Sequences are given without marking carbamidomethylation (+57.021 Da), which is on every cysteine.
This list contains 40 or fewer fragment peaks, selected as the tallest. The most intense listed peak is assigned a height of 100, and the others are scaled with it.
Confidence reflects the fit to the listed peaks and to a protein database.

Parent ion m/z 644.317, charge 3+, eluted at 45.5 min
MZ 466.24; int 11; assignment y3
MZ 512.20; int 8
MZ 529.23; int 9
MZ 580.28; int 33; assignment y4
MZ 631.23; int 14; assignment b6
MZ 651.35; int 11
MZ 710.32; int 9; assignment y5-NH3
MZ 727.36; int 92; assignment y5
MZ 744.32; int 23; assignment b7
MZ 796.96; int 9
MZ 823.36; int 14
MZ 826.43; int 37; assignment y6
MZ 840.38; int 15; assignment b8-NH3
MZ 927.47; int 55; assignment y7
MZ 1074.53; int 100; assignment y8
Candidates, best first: {"NTDGENLLFTVFNQYR": "secure, 99%"}
Modified residues: none; Calculated mass: 1929.9221 Da; Share of listed intensity explained: 88%; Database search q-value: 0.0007; Measured neutral mass: 1929.929 Da

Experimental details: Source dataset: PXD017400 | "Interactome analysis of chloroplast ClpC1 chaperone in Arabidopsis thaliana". Biological source: Arabidopsis thaliana. Experimental condition: material: rosette leaf, StrepTactin affinity eluate. The peptides result from digestion with trypsin. Instrument of acquisition: Q Exactive.